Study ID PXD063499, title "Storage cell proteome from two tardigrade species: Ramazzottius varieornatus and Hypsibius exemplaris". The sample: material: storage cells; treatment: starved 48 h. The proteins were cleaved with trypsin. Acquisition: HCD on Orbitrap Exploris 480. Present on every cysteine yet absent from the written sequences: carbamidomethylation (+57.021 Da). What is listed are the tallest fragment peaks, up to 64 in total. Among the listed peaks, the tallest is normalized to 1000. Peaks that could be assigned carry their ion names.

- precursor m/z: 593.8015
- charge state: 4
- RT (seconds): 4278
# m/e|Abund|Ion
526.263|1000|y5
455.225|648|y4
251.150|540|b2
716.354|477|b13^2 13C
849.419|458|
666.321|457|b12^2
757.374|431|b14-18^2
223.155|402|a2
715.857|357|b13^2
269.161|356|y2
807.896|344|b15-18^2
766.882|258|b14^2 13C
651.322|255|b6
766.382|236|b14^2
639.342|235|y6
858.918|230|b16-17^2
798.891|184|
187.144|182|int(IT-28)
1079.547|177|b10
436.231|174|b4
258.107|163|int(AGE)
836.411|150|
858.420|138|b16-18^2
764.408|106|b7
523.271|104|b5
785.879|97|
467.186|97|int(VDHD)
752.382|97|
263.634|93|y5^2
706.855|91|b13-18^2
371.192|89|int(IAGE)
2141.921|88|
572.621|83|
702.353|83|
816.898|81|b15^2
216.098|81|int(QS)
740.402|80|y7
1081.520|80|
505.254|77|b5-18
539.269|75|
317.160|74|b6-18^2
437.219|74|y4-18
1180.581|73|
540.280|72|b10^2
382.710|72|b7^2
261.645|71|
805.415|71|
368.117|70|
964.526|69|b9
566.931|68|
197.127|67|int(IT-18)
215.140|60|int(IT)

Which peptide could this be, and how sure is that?
  HIGQSQITVDHDVTTTIAGEIH	very strong, 99%

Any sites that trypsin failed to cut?
No.